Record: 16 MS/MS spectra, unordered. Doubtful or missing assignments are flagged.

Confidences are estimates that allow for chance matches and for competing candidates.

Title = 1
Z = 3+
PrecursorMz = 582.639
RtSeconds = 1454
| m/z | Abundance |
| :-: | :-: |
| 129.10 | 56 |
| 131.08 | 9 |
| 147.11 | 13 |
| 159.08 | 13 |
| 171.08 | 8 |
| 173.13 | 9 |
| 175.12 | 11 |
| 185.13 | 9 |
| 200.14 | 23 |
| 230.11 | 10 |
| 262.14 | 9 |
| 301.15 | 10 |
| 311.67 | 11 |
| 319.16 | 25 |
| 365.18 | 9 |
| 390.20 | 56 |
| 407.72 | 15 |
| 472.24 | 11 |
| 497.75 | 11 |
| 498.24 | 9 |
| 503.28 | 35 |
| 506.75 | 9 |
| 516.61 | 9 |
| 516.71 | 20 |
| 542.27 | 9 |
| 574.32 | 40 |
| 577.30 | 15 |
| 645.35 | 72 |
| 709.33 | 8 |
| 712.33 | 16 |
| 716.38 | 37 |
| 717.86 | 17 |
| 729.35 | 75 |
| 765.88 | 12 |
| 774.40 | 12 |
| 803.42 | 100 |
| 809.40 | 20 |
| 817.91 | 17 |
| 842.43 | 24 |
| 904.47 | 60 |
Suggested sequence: AKEQASNITSAAAIAGDK
Assignment confidence: 99%
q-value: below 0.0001
Labelled peaks: y(1)-H2O at 129.10 | int(AS-CO) at 131.08 | y(1) at 147.11 | int(AS) at 159.08 | int(AI) at 185.13 | b(2) at 200.14 | int(SAA) at 230.11 | y(2) at 262.14 | y(3)-H2O at 301.15 | y(3) at 319.16 | b(7)²⁺ at 365.18 | y(4) at 390.20 | b(9)²⁺ at 472.24 | y(5) at 503.28 | b(10)-H2O²⁺ at 506.75 | b(11)-H2O²⁺ at 542.27 | y(6) at 574.32 | y(7) at 645.35 | b(7)-NH3 at 712.33 | y(8) at 716.38 | b(7) at 729.35 | y(9) at 803.42 | b(8) at 842.43 | y(10) at 904.47

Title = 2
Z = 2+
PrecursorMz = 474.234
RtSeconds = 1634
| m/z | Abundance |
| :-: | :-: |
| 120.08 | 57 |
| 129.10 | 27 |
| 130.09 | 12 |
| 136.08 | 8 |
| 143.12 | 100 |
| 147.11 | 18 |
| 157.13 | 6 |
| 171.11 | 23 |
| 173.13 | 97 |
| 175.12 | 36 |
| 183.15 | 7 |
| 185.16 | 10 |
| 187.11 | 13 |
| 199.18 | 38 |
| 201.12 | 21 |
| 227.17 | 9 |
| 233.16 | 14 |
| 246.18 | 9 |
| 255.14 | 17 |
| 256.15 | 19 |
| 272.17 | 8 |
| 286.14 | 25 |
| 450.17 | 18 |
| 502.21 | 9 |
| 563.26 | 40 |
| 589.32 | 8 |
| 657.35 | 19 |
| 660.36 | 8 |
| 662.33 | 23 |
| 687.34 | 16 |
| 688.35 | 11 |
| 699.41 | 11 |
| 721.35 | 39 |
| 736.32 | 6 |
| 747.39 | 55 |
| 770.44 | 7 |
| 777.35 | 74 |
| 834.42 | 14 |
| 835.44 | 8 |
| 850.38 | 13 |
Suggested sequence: GIDVIC[Carbamidomethyl]DR
Assignment confidence: 99%
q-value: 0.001
Labelled peaks: a(2) at 143.12 | b(2) at 171.11 | y(1) at 175.12 | b(3) at 286.14 | y(3) at 450.17 | y(4) at 563.26 | y(5) at 662.33 | y(6) at 777.35

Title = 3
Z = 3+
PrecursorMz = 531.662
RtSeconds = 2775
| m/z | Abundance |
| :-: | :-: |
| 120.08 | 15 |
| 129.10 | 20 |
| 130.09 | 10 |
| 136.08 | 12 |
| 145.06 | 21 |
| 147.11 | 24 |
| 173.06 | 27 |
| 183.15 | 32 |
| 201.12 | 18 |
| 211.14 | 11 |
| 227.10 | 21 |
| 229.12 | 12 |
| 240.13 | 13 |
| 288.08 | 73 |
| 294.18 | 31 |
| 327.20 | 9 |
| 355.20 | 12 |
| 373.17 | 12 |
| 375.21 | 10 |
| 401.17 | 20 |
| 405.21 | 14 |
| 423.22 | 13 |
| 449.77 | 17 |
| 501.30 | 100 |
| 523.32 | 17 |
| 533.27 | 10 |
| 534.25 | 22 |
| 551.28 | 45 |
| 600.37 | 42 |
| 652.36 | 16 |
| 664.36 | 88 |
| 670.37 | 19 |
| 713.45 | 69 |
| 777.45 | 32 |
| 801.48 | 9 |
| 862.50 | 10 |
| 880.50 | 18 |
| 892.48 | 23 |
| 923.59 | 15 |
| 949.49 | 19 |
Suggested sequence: EKLGIEPIIVPTGVK
Assignment confidence: 90%
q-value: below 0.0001
Labelled peaks: y(1)-H2O at 129.10 | y(1)-NH3 at 130.09 | y(1) at 147.11 | b(2)-H2O at 240.13 | int(VPTG) at 355.20 | b(7)-H2O²⁺ at 375.21 | y(5) at 501.30 | b(5)-H2O at 523.32 | y(6) at 600.37 | b(6)-H2O at 652.36 | b(6) at 670.37 | y(7) at 713.45 | b(8)-H2O at 862.50 | b(8) at 880.50 | y(9) at 923.59

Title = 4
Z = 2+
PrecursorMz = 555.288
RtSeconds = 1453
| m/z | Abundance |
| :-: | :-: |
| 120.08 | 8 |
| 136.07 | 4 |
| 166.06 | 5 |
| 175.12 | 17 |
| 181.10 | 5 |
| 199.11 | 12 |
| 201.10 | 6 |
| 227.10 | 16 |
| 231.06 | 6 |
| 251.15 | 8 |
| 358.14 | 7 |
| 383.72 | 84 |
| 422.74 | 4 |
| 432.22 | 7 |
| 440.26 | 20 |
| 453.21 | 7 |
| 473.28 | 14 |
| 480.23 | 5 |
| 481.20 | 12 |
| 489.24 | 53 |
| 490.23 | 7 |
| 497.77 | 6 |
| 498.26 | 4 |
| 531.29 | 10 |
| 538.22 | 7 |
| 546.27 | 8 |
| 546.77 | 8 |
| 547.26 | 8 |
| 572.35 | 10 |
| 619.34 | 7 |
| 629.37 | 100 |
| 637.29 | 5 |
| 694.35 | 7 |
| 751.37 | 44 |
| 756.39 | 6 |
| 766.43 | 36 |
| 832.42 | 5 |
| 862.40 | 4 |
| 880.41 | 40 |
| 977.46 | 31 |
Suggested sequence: DDIHGVLNAR
Assignment confidence: 99%
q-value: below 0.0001
Labelled peaks: y(1) at 175.12 | b(2) at 231.06 | int(IH) at 251.15 | y(7)²⁺ at 383.72 | y(8)²⁺ at 440.26 | a(4) at 453.21 | y(4) at 473.28 | b(4) at 481.20 | y(9)²⁺ at 497.77 | b(5) at 538.22 | parent-NH3²⁺ at 546.77 | y(5) at 572.35 | y(6) at 629.37 | b(6) at 637.29 | y(7) at 766.43

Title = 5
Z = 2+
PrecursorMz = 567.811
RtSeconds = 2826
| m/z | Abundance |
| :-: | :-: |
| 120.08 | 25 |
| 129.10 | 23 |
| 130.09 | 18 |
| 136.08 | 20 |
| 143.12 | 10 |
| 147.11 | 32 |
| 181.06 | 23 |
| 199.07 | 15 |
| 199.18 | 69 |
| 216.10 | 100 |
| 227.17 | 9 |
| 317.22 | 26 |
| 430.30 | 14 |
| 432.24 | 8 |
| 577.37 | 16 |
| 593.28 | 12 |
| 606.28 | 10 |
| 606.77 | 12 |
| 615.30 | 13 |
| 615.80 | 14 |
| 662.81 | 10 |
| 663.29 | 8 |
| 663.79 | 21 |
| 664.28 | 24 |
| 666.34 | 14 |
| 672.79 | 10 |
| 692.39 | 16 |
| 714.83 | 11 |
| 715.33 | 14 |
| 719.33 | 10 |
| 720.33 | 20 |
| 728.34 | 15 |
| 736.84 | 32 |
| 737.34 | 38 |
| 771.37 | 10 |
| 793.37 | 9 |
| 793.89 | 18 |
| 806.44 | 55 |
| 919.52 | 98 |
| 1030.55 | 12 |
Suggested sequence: SQLNDFLGIK
Assignment confidence: 99%
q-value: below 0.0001
Labelled peaks: imm. F at 120.08 | y(1)-H2O at 129.10 | y(1)-NH3 at 130.09 | y(1) at 147.11 | b(2)-NH3 at 199.07 | b(2) at 216.10 | y(3) at 317.22 | y(4) at 430.30 | y(5) at 577.37 | y(6) at 692.39 | y(7) at 806.44 | y(8) at 919.52 | y(9)-NH3 at 1030.55

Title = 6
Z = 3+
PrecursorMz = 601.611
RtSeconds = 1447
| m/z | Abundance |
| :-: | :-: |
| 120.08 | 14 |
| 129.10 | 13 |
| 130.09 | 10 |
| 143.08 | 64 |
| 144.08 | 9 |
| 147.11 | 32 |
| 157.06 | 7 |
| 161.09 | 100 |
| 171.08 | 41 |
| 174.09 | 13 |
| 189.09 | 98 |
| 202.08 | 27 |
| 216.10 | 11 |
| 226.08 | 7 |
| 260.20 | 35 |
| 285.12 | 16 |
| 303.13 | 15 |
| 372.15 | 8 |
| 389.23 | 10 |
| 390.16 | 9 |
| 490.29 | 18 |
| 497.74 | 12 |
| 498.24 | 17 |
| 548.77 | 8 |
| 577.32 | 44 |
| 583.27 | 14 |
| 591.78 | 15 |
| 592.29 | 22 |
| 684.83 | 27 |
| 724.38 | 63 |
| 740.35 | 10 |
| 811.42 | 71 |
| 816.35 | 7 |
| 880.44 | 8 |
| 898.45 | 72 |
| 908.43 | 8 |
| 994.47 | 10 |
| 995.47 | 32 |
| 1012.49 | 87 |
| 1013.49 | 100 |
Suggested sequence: ASM[Oxidation]EPIQTLEGHGGM[Oxidation]GR
Assignment confidence: 60%
Labelled peaks: y(13)²⁺ at 684.83 | y(14)-H2O²⁺ at 740.35 | y(8) at 816.35

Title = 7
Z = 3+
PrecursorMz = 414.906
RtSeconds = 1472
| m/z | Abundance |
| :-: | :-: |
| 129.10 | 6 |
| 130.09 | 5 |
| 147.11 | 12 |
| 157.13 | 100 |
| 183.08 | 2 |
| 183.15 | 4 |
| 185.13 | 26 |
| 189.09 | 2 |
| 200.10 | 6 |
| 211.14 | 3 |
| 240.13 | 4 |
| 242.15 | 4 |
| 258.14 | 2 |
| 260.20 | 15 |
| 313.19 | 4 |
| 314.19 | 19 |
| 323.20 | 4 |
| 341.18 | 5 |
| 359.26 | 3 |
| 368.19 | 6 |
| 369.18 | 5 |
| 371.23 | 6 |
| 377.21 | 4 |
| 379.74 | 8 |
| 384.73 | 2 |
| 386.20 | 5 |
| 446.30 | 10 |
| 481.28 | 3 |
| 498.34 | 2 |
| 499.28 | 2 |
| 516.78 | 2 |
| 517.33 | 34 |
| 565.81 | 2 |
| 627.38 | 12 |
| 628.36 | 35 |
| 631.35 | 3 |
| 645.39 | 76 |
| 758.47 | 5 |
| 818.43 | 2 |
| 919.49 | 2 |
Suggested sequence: IPLTEADSIRK
Assignment confidence: 90%
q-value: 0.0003
Labelled peaks: y(1)-H2O at 129.10 | y(1)-NH3 at 130.09 | y(1) at 147.11 | a(2) at 183.15 | b(2) at 211.14 | y(10)³⁺ at 377.21 | y(9)²⁺ at 516.78 | y(7) at 818.43 | y(8) at 919.49

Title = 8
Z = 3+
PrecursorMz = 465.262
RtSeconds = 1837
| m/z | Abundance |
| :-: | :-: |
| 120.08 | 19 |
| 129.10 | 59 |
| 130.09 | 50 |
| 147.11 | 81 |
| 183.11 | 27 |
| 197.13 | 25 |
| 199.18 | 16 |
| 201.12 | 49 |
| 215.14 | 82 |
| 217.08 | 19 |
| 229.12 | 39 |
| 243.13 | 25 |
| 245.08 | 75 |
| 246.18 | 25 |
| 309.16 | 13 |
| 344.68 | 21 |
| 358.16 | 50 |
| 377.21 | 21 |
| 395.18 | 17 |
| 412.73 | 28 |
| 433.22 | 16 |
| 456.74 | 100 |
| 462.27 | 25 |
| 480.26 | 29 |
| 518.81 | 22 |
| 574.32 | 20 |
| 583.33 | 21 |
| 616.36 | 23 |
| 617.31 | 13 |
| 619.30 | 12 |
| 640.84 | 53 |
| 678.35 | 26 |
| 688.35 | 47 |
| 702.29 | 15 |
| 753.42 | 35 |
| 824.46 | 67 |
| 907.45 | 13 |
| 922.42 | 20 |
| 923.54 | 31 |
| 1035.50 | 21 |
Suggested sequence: LDELVAHEQIVK
Assignment confidence: 99%
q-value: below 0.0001
Labelled peaks: y(1)-H2O at 129.10 | y(1)-NH3 at 130.09 | y(1) at 147.11 | a(2) at 201.12 | int(EL-CO) at 215.14 | int(DE-CO) at 217.08 | b(2) at 229.12 | int(EL) at 243.13 | int(DE) at 245.08 | y(2) at 246.18 | b(3) at 358.16 | y(6)²⁺ at 377.21 | y(7)²⁺ at 412.73 | y(8)²⁺ at 462.27 | y(9)²⁺ at 518.81 | y(10)-H2O²⁺ at 574.32 | y(10)²⁺ at 583.33 | y(5) at 616.36 | y(11)²⁺ at 640.84 | y(6) at 753.42 | y(7) at 824.46 | b(8) at 907.45 | b(9) at 1035.50

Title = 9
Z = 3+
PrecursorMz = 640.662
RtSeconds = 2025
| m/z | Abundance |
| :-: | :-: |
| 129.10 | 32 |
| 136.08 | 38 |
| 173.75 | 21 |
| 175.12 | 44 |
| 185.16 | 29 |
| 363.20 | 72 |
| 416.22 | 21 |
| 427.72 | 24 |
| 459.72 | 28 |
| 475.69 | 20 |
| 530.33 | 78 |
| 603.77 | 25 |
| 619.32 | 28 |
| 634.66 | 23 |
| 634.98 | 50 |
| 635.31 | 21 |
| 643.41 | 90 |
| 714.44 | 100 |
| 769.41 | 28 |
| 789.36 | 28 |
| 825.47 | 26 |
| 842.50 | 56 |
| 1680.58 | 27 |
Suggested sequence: KRDELM[Oxidation]EC[Carbamidomethyl]QAIEIIR
Assignment confidence: 90%
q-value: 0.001
Labelled peaks: y(1) at 175.12 | b(7)²⁺ at 459.72 | y(4) at 530.33 | parent-CH4SO³⁺ at 619.32 | parent-H2O³⁺ at 634.66 | parent-NH3³⁺ at 634.98 | y(5) at 643.41 | y(6) at 714.44 | y(7)-NH3 at 825.47 | y(7) at 842.50

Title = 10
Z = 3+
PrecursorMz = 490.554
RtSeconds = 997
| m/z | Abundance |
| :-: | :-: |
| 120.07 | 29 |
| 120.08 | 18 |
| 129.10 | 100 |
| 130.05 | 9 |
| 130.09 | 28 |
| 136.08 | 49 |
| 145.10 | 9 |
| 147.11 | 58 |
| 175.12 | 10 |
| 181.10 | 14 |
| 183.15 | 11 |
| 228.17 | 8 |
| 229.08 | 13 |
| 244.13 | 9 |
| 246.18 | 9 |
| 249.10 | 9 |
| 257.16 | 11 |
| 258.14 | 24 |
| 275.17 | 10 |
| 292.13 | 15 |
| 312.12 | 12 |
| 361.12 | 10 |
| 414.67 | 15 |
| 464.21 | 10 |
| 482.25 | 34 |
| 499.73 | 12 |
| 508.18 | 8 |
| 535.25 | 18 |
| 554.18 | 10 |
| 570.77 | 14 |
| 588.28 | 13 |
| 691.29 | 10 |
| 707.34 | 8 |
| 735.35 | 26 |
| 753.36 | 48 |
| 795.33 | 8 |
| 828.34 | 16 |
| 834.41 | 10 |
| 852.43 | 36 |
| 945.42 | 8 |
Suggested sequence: [Acetyl]-GETAAAVHDDADQK
Assignment confidence: 99%
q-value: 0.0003
Labelled peaks: y(1)-H2O at 129.10 | y(1)-NH3 at 130.09 | y(1) at 147.11 | b(2) at 229.08 | int(TAA) at 244.13 | y(2)-H2O at 257.16 | y(2)-NH3 at 258.14 | y(2) at 275.17 | b(3)-H2O at 312.12 | y(7)²⁺ at 414.67 | y(8)²⁺ at 464.21 | y(9)²⁺ at 499.73 | y(10)²⁺ at 535.25 | y(11)²⁺ at 570.77 | y(6) at 691.29 | y(7) at 828.34

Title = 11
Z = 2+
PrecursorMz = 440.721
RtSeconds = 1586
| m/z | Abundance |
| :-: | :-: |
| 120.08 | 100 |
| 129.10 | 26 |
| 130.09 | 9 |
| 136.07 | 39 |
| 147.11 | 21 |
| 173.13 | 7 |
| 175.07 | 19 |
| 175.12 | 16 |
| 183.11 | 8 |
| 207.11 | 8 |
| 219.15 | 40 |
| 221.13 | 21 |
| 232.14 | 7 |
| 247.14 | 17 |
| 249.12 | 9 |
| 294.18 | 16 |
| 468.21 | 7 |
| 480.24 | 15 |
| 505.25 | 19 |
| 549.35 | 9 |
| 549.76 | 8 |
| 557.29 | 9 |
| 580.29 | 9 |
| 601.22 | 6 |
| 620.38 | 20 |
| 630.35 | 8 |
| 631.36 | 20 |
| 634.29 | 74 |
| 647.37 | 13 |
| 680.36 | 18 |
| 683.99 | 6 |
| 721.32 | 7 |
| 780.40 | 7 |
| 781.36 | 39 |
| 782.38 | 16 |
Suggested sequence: VFEC[Carbamidomethyl]LGR
Assignment confidence: 98%
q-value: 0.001
Labelled peaks: imm. F at 120.08 | y(1) at 175.12 | a(2) at 219.15 | y(2) at 232.14 | b(2) at 247.14 | y(4) at 505.25 | y(5) at 634.29 | y(6) at 781.36

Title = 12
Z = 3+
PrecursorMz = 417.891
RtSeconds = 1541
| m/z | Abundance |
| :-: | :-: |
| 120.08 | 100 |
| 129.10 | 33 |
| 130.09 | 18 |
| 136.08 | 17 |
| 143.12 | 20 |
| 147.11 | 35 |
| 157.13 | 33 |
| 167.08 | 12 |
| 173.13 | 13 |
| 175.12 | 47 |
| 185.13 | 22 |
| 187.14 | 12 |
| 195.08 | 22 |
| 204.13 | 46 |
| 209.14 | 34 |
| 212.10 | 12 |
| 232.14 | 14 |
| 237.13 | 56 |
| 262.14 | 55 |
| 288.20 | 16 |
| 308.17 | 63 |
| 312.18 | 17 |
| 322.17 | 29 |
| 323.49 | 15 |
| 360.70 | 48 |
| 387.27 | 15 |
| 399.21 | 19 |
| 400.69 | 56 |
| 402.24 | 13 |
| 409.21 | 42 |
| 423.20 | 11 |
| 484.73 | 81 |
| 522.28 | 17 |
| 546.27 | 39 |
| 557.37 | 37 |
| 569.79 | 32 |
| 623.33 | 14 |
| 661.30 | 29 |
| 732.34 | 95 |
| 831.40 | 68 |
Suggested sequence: IAVHVADFSHR
Assignment confidence: 99%
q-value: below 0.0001
Labelled peaks: imm. F at 120.08 | a(2) at 157.13 | y(1) at 175.12 | b(2) at 185.13 | int(VH-CO) at 209.14 | int(VH) at 237.13 | int(AVH) at 308.17 | y(2) at 312.18 | y(8)³⁺ at 323.49 | y(3) at 399.21 | int(HVAD) at 423.20 | y(8)²⁺ at 484.73 | y(4) at 546.27 | y(10)²⁺ at 569.79 | y(5) at 661.30 | y(6) at 732.34 | y(7) at 831.40

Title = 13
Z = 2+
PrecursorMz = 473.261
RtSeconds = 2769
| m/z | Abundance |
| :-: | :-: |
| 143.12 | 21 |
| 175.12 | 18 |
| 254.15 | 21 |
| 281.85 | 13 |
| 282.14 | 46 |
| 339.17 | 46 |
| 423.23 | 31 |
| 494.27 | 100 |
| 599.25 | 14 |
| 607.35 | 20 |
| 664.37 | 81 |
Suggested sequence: [Gln->pyro-Glu]-QAVGLATFR
Assignment confidence: 99%
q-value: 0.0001
Labelled peaks: y(1) at 175.12 | a(3) at 254.15 | b(3) at 282.14 | b(4) at 339.17 | y(3) at 423.23 | y(4) at 494.27 | y(5) at 607.35 | y(6) at 664.37

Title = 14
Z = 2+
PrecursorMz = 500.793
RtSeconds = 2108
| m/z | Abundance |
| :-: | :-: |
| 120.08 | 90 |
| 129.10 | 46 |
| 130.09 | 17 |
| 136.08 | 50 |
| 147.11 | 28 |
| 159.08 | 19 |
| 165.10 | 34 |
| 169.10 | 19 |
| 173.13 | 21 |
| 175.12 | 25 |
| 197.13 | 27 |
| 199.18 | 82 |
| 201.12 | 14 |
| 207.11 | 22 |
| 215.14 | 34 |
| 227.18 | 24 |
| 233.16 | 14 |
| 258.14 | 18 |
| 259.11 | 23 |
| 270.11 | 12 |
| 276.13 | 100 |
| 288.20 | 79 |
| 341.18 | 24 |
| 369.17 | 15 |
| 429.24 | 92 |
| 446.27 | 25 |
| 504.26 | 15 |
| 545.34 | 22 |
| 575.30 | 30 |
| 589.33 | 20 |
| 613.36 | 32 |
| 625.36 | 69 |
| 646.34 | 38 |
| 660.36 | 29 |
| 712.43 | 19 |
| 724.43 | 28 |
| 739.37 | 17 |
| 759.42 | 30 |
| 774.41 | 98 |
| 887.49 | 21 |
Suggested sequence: LLNDVASLR
Assignment confidence: 99%
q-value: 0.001
Labelled peaks: y(1) at 175.12 | a(2) at 199.18 | b(2) at 227.18 | int(VAS) at 258.14 | y(2) at 288.20 | y(4)-NH3 at 429.24 | y(4) at 446.27 | y(5) at 545.34 | y(6) at 660.36 | y(7) at 774.41 | y(8) at 887.49

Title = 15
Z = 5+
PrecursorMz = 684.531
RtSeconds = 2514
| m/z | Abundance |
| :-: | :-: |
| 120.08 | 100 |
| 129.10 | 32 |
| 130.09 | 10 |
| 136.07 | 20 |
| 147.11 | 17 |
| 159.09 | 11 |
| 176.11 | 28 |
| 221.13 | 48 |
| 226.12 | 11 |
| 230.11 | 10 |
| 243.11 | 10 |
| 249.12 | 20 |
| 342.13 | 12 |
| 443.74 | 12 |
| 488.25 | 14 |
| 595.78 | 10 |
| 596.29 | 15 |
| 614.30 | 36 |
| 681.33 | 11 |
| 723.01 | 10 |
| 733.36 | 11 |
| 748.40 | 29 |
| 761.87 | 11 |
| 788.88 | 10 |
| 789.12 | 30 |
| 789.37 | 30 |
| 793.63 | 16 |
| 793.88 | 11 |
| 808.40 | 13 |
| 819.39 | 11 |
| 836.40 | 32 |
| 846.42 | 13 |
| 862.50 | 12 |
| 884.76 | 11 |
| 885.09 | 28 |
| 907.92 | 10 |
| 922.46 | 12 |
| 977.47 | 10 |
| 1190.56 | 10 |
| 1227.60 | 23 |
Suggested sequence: FTQNYLDGSVKPHLM[Oxidation]SEDIPEDWDKNPVK
Assignment confidence: 90%
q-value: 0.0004
Labelled peaks: imm. F at 120.08 | y(1)-H2O at 129.10 | y(1)-NH3 at 130.09 | imm. Y at 136.07 | y(1) at 147.11 | imm. W at 159.09 | a(2) at 221.13 | int(TQ) at 230.11 | int(QN) at 243.11 | b(2) at 249.12 | int(PED) at 342.13 | y(7)²⁺ at 443.74 | y(10)²⁺ at 614.30 | y(14)²⁺ at 836.40 | y(22)³⁺ at 846.42 | y(23)³⁺ at 884.76 | y(23)³⁺ 13C at 885.09 | y(24)³⁺ at 922.46 | y(10) at 1227.60

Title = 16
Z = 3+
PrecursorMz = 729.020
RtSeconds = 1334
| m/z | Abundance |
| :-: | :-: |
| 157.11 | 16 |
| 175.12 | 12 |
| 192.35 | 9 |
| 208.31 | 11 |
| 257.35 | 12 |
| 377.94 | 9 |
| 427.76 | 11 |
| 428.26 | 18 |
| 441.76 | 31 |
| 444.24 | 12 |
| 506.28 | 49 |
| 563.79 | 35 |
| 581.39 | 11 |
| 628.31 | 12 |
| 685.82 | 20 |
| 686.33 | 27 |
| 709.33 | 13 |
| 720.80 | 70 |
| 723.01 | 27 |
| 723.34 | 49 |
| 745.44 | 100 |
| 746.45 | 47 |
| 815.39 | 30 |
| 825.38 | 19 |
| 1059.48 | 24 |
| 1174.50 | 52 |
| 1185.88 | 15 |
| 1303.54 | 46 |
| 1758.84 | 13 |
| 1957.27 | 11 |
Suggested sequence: RPIQIHHEDEDYNYSIR
Assignment confidence: 90%
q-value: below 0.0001
Labelled peaks: y(1)-H2O at 157.11 | y(1) at 175.12 | b(7)²⁺ at 441.76 | b(8)²⁺ at 506.28 | b(9)²⁺ at 563.79 | b(10)²⁺ at 628.31 | b(11)²⁺ at 685.82 | b(11)²⁺ 13C at 686.33 | y(11)²⁺ at 720.80 | parent-H2O³⁺ at 723.01 | parent-NH3³⁺ at 723.34 | b(6) at 745.44 | y(8) at 1059.48 | y(9) at 1174.50 | y(10) at 1303.54

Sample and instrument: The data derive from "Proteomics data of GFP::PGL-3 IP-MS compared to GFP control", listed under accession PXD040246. Species of origin: Caenorhabditis elegans. Recorded for this sample: material: embryos; treatment: heat stress (26 °C); extract: GFP-Trap immunoprecipitation. Proteolysis was carried out with trypsin. MS instrument: Orbitrap Exploris 480 | fragmentation: HCD.